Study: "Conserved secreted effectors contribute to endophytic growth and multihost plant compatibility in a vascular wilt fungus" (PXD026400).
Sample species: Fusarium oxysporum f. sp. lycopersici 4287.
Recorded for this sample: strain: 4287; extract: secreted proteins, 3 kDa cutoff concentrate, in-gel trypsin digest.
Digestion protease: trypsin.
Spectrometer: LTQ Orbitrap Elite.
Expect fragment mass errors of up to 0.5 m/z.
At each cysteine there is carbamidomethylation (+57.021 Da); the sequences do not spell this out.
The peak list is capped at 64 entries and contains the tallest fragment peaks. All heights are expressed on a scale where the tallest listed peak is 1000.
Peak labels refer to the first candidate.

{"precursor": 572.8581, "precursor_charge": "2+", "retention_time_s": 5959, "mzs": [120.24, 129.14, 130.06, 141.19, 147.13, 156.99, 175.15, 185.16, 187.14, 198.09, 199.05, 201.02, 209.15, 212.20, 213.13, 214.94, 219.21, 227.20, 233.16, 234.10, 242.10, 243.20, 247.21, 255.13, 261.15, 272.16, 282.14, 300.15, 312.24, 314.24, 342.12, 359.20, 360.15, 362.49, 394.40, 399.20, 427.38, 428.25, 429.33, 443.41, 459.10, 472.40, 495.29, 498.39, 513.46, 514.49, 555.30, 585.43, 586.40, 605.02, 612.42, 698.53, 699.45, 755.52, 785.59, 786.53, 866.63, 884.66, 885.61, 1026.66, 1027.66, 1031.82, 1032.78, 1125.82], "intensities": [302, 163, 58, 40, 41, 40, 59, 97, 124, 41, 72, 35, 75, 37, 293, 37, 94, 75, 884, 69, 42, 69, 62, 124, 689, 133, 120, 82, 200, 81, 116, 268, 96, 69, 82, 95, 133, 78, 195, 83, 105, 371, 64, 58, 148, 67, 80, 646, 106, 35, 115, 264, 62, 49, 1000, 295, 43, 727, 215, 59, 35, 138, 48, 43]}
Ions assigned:
175.15	y1 +R
272.16	y2 +P
359.20	y3 +S
472.40	y4 +L
585.43	y5 +L
698.53	y6 +I
785.59	y7 +S
884.66	y8 +V
1031.82	y9 +F
261.15	b2 +LF
255.13	y2-NH3
866.63	y8-H2O
243.20	b2-H2O
429.33	b4-H2O
233.16	a2
120.24	imm. F
586.40	y5 iso1
699.45	y6 iso1
885.61	y8 iso1
1032.78	y9 iso1
Shortlist: {"LFVSILLSPR": 0.99}
PTMs: none | Formula: C55H93N13O13 | Calculated mass: 1143.7016 Da | Precursor error: +0.1 ppm | Explained intensity: 62% | Cleavages seen: 9 of 9 | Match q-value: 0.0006